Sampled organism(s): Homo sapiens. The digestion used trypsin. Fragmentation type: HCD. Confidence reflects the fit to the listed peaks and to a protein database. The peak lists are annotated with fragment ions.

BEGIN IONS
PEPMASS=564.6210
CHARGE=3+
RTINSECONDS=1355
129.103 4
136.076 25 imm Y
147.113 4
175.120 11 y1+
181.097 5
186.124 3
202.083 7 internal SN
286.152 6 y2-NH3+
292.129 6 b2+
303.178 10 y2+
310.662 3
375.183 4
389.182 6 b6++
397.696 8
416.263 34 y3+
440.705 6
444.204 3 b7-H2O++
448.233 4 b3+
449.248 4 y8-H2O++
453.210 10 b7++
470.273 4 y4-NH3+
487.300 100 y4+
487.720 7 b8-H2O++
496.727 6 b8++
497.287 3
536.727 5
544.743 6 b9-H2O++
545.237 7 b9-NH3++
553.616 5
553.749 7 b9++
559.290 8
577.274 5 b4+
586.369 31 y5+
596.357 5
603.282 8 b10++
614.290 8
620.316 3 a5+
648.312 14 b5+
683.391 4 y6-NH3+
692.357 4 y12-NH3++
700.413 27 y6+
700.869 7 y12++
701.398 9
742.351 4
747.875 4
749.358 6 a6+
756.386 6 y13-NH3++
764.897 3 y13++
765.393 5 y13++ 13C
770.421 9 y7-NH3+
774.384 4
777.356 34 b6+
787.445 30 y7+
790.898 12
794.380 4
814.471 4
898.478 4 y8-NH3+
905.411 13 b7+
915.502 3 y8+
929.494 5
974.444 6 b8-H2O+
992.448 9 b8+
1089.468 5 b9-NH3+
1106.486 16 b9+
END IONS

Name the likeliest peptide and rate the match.
YQREAEQSNVALQR
Match confidence: 0.99

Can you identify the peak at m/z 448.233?
The signal at m/z 448.233 corresponds to b3+, namely the first 3 residues (YQR), charge 1+.

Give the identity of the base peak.
The ion at m/z 487.300 is y4+, corresponding to the last 4 residues (ALQR), charge 1+.